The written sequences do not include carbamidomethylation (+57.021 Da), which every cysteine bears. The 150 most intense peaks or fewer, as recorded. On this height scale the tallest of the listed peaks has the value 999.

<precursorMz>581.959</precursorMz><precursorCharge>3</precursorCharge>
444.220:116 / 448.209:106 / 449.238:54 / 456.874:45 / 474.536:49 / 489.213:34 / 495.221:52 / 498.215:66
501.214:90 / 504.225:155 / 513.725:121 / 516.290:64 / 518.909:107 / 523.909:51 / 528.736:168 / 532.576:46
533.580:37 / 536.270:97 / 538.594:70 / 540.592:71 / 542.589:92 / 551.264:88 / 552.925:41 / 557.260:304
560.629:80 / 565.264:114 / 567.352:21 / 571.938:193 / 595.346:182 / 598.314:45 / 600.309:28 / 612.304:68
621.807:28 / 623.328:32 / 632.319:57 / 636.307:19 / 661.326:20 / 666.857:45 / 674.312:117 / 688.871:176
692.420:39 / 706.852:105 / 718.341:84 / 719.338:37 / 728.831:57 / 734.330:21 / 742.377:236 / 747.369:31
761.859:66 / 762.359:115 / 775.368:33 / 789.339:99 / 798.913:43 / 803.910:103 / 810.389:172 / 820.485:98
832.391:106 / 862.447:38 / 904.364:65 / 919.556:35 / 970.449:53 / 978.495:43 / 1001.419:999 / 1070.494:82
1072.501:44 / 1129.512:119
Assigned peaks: 444.220 y4, 674.312 y6, 789.339 y7, 904.364 y8, 1001.419 y9, 501.214 y9^2+, 1129.512 y10, 565.264 y10^2+, 621.807 y11^2+, 706.852 y13^2+, 742.377 y14^2+, 798.913 y15^2+, 560.629 p-64^3+
Leading candidate: M(+15.99)LAGLLKPDDTEGPDR
Probability correct: 0.99
Elemental formula: C73H122N20O27S
Monoisotopic mass: 1742.8509 Da
Explained intensity: 35%
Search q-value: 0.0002
Protein: ABC transporter E family member 2 (ABCE2, Q8LPJ4)
Residues: 393-408
Organism: Arabidopsis thaliana
Measured neutral mass: 1742.855 Da

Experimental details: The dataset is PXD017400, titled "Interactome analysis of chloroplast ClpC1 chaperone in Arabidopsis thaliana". The analysed material came from Arabidopsis thaliana. Conditions of this sample: material: rosette leaf, StrepTactin affinity eluate. The sample was digested using trypsin. Instrument for these spectra: Q Exactive.